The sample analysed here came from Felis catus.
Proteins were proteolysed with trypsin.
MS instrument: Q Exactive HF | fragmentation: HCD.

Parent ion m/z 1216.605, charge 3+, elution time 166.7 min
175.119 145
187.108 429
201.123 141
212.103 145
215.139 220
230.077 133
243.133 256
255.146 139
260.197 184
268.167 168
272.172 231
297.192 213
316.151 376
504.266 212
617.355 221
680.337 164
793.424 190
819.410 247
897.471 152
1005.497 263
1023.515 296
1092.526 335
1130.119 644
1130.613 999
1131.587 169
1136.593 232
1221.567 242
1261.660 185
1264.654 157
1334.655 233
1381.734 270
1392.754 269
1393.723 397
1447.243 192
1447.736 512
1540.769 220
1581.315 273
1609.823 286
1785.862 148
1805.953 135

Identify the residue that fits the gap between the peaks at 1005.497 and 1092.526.
The spacing of 87.029 matches serine (S), whose residue mass is 87.032.

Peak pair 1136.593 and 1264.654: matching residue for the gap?
The separation is 128.061, consistent with glutamine (Q) at residue mass 128.059.

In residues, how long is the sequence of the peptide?
30 residues in total.

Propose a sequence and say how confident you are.
IENVSHLTELQEFWMNDNLLESWSDLDELK
Confidence: 0.90

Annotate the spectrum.
  187.108 internal VS
  215.139 a2
  230.077 internal ND
  243.133 b2
  260.197 y2
  316.151 internal SDL
  504.266 y4
  617.355 y5
  680.337 b6
  793.424 b7
  819.410 y7
  1005.497 y8
  1023.515 b9
  1092.526 y9
  1136.593 b10
  1221.567 y10
  1264.654 b11
  1334.655 y11
  1447.736 y12
  1540.769 b13

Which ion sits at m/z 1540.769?
Peak at m/z 1540.769, assigned b13: the first 13 residues (IENVSHLTELQEF), charge 1+.

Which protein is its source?
Protein phosphatase 1 regulatory subunit 7 (PPP1R7, A0ABI7XGP7), residues 283 to 312.

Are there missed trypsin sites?
It has none.